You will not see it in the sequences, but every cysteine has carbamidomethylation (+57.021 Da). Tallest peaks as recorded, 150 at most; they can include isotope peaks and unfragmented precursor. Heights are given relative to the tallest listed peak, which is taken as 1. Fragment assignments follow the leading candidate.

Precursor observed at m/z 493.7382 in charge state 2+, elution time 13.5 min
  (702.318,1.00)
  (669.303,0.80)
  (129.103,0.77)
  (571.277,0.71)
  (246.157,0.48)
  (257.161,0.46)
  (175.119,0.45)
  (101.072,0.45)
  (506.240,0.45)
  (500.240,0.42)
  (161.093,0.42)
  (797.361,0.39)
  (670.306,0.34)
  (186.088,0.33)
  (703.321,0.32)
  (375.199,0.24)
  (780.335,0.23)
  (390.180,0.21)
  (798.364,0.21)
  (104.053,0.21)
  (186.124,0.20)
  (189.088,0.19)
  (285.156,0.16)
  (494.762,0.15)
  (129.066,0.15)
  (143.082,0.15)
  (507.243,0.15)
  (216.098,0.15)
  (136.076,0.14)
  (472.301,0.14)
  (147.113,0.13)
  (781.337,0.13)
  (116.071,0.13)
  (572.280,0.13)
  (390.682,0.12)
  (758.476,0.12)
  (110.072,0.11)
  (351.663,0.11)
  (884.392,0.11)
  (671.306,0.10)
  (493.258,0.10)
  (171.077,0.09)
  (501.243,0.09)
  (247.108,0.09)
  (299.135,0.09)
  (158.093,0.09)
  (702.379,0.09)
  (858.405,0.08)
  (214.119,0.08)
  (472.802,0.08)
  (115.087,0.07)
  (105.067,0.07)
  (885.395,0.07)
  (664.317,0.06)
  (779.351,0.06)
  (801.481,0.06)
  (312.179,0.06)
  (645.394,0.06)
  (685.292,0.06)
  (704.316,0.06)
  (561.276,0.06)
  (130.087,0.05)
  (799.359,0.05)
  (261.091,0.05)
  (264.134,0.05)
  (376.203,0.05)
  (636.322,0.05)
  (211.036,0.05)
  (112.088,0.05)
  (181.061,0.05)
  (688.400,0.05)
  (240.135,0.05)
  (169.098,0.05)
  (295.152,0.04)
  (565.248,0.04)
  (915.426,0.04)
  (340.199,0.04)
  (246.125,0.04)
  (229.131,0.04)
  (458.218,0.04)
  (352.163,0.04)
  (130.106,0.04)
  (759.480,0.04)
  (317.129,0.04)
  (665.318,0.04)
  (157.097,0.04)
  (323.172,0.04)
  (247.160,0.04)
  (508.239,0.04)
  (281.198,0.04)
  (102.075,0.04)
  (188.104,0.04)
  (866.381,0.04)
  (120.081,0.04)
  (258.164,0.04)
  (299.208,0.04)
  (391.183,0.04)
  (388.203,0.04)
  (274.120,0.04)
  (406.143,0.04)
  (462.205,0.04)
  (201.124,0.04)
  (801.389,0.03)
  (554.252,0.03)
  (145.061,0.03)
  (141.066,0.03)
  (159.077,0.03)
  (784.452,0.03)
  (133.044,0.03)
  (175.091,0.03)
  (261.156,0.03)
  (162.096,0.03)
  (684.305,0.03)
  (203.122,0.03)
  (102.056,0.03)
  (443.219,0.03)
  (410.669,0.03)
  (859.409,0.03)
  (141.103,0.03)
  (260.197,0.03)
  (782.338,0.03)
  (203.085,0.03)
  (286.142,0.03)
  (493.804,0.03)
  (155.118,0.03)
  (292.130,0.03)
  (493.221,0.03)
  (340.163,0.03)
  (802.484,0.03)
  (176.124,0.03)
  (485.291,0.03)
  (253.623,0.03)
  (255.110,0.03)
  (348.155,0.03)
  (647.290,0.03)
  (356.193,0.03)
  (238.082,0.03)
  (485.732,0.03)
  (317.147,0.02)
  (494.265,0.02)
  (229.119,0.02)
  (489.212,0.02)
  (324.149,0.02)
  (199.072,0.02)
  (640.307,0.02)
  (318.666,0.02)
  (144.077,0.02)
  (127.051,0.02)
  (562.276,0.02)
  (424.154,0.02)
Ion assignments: 175.119: y1 +R; 312.179: y2 +H; 443.219: y3 +M; 500.240: y4 +G; 571.277: y5 +A; 286.142: y5^2+; 702.318: y6 +M; 351.663: y6^2+; 801.389: y7 +V; 858.405: y8 +G; 915.426: y9 +G; 458.218: y9^2+; 129.066: b2 +AG; 186.088: b3 +G; 285.156: b4 +V; 295.152: y2-17; 554.252: y5-17; 685.292: y6-17; 101.072: a2; 158.093: a3; 257.161: a4; 214.119: int. GGV; 104.053: M immonium; 110.072: H immonium; 112.088: R-17 immonium; 102.075: a2 iso1; 176.124: y1 iso1; 258.164: a4 iso1; 352.163: y6^2+ iso1; 501.243: y4 iso1; 572.280: y5 iso1; 703.321: y6 iso1; 859.409: y8 iso1
Matches:
1. AGGVMAGMHR (prob. 99%)
Modified residues: none; Molecular formula: C39H67N15O11S2; Backbone bonds with an ion: 9 of 9; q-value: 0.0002; Protein match: Aminopeptidase W07G4.4 (LOC116302420, A0A6P8IMG4); Protein positions: 275-284; Order taken from the database: none

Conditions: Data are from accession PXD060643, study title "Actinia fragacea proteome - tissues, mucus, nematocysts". Derived from Actinia fragacea. Recorded for this sample: extract: SDT buffer protein extract, trypsin digest. Cleavage enzyme: trypsin. Instrument and fragmentation method: Q Exactive HF, HCD.